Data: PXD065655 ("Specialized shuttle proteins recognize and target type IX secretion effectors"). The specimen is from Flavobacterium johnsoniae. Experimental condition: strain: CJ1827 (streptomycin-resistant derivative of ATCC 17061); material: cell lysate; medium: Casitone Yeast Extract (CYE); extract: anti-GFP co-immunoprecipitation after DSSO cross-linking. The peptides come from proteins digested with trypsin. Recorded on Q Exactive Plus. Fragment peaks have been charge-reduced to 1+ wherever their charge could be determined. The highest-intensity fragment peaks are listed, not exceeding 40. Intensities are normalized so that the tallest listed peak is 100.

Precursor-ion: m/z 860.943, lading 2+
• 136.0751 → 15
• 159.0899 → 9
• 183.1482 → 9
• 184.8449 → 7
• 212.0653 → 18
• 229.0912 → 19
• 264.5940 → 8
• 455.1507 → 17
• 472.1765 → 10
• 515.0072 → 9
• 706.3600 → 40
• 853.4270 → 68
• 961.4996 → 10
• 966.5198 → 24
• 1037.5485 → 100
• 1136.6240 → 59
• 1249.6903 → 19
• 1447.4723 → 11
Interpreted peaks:
mz,ion
706.3600,y6
853.4270,y7 +F
966.5198,y8 +I
1037.5485,y9 +A
1136.6240,y10 +V
1249.6903,y11 +L
229.0912,b2 +NN
472.1765,b4 +NE
212.0653,b2-NH3
455.1507,b4-NH3
Hits:
1. NNNELVAIFGNFVNR (confident, 99%)
Molecular formula: C76H117N23O23
Theoretical neutral mass: 1719.8693 Da
Backbone bonds with an ion: 7 of 14
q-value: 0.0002
Taxon: Flavobacterium johnsoniae
Order not shown by the fragments: N3-E4, G10-R15